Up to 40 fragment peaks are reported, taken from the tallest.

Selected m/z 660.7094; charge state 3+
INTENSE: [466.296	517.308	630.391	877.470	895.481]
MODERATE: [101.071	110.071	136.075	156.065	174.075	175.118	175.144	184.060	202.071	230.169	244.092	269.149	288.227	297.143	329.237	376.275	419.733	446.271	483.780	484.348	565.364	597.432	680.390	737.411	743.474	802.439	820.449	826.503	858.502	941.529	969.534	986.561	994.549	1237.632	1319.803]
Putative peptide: (+229.16)-VHVDGTGVQDIIATGLR [very high]
Modified residues: a TMT 6/10/11-plex tag on the N-terminus; Elemental formula: C83[13C]4H147N24[15N]O27; Mass error: +3.1 ppm; Backbone bonds with an ion: 14 of 16; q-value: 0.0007; From protein: EGF-like domain-containing protein (NEMVEDRAFT_v1g32389, A7RGA9); Organism: Nematostella vectensis; Neutral mass: 1979.106 Da; Stretches of unproven order: T14-L16
Fragment matches:
y(1) 175.118
y(4) 446.271
y(5) 517.308
y(6) 630.391
y(7) 743.474
y(8) 858.502
y(9) 986.561
b(1) 329.237
b(2) 466.296
b(3) 565.364
b(4) 680.390
b(5) 737.411
b(6)++ 419.733
b(7) 895.481
b(8) 994.549
b(10) 1237.632
y(9)-NH3 969.534
b(6)-H2O 820.449
b(7)-H2O 877.470
internal QD 244.092
immonium Q 101.071
immonium H 110.071
tag ion 230.169

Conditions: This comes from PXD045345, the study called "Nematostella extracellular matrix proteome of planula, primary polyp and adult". Organism(s): Nematostella vectensis. Sample details: material: decellularized mesoglea (extracellular matrix). The enzyme used for digestion was trypsin. Recorded on Q Exactive.